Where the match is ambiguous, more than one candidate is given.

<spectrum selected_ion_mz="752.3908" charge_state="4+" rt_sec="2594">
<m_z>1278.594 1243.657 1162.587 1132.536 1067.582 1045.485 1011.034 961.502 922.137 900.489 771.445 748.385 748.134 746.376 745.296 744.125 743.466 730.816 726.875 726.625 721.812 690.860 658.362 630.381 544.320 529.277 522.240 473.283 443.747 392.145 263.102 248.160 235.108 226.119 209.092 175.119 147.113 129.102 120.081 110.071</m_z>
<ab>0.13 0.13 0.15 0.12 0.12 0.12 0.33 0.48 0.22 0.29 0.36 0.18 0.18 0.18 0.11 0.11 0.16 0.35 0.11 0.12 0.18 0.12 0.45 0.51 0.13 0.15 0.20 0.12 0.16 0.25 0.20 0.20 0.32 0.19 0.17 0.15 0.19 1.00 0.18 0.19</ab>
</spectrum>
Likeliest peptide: NKDEEEKLVSNNILHN[Deamidated]QQELPTALTK
Est. probability: 0.45
Alternative assignments: NKDEEEKLVSNNILHNQ[Deamidated]QELPTALTK (confidence 0.25); NKDEEEKLVSNNILHNQQ[Deamidated]ELPTALTK (confidence 0.15)
Localization is not certain.
Organism: Homo sapiens
Peaks accounted for under the best match: {"imm. H": 110.071, "y1-H2O": 129.102, "y1": 147.113, "b2-NH3": 226.119, "b4-H2O 2+": 235.108, "y2": 248.160, "y6": 630.381, "y12 2+": 690.860, "y7": 743.466, "b6": 745.296, "p-NH3 4+": 748.134, "p-NH3 4+ M+1": 748.385, "y24 3+": 922.137, "y17 2+": 961.502, "y18 2+": 1011.034, "y19 2+": 1067.582, "b19 2+": 1132.536, "y11": 1243.657}

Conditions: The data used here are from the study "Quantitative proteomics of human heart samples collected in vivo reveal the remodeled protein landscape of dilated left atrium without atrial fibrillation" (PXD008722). Organism of origin: Homo sapiens. Conditions of this sample: material: right atrium biopsy; clinical group: mitral valve regurgitation; fraction: 7. Proteins were cut into peptides with trypsin. Fragmentation was carried out by HCD, with Q Exactive as the instrument.